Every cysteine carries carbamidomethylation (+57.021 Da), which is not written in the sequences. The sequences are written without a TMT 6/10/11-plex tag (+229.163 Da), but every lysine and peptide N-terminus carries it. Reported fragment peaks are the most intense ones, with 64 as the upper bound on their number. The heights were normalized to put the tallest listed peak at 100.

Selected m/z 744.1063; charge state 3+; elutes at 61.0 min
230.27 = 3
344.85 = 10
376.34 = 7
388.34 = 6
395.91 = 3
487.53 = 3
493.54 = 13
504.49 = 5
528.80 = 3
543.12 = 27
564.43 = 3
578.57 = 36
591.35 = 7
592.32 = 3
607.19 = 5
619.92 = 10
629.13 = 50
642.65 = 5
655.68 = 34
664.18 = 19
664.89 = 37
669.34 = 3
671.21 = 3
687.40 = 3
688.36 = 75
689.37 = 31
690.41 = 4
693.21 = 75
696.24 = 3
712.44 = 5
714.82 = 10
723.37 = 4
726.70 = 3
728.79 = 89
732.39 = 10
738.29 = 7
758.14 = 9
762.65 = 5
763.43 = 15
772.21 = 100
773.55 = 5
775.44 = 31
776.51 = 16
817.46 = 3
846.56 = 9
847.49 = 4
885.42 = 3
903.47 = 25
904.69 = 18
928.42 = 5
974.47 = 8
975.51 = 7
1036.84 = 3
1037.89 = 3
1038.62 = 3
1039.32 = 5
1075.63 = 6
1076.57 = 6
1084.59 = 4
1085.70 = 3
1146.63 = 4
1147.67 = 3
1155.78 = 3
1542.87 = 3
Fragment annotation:
y1+	376.34
y3+	591.35
y4+	688.36
y4++	344.85
y5+	775.44
y5++	388.34
y6+	846.56
y7+	903.47
y8+	974.47
y9+	1075.63
y10+	1146.63
y14++	758.14
b3+	817.46
b5++	493.54
b6+	1084.59
b6++	543.12
b7+	1155.78
b7++	578.57
b8++	629.13
b9++	664.89
b10++	693.21
b11++	728.79
b12+	1542.87
b12++	772.21
y7-H2O+	885.42
b8-H2O++	619.92
b12-NH3++ or b12-H2O++	763.43
y3+ isotope	592.32
y4+ isotope	689.37
y5+ isotope	776.51
y6+ isotope	847.49
b6+ isotope	1085.70
y10+ isotope	1147.67
Peptide matches:
1. EKTPAVATAGASPSQK | secure
Mods: only the fixed ones | Mass error: +1.5 ppm | Matched intensity: 79% | Cleavages seen: 12 of 15 | Protein match: Cytosolic iron-sulfur protein assembly protein CIAO1 homolog (PAPYR_1294, A0ABQ8USK4) | Neutral mass: 2229.297 Da | Order taken from the database: E1-K2, P4-A5, S14-Q15

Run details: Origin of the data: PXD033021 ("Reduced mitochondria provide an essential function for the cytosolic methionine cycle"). Material from Paratrimastix pyriformis was analysed. Sample details: material: cells; tmt channels: differential centrifugation subcellular fractions (LOPIT). The peptides result from digestion with trypsin. MS instrument: Orbitrap Fusion | fragmentation: CID. MS2 resolution: low (0.5 m/z tolerance).